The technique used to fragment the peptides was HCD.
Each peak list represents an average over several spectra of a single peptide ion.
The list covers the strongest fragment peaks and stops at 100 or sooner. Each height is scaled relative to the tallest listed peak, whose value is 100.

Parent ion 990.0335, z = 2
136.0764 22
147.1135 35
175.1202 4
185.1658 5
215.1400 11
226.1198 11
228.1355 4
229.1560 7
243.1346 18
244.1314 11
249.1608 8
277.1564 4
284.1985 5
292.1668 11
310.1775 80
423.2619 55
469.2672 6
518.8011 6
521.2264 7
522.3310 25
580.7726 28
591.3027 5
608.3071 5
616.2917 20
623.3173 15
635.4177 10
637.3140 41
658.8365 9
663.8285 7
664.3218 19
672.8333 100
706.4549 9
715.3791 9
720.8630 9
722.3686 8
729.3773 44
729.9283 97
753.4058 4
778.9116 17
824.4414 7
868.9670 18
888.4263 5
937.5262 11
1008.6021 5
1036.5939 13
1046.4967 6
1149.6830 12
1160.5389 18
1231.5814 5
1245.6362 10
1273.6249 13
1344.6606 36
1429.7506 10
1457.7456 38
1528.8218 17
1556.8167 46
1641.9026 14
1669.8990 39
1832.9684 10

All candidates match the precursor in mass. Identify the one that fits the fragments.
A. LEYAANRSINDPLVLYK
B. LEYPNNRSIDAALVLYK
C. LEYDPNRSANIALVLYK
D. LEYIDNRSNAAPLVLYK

C, that is, LEYDPNRSANIALVLYK. Count of matched b and y ions: 15 for A, 18 for B, 24 for C and 15 for D.

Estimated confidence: almost certain
Matched peaks:
147.1135: y1
310.1775: y2
423.2619: y3
522.3310: y4
635.4177: y5
706.4549: y6
729.9283: y13++
868.9670: y15++
243.1346: b2
521.2264: b4
888.4263: b7
1046.4967: b9
1160.5389: b10
580.7726: b10++
1273.6249: b11
637.3140: b11++
1344.6606: b12
672.8333: b12++
1457.7456: b13
729.3773: b13++
1556.8167: b14
778.9116: b14++
1669.8990: b15
1832.9684: b16
292.1668: y2-H2O
663.8285: b12-H2O++
664.3218: b12-NH3++
720.8630: b13-NH3++
215.1400: a2
1245.6362: a11
1429.7506: a13
1528.8218: a14
1641.9026: a15
228.1355: internal NI
249.1608: internal LY-CO
277.1564: internal LY
284.1985: internal ALV
136.0764: Y immonium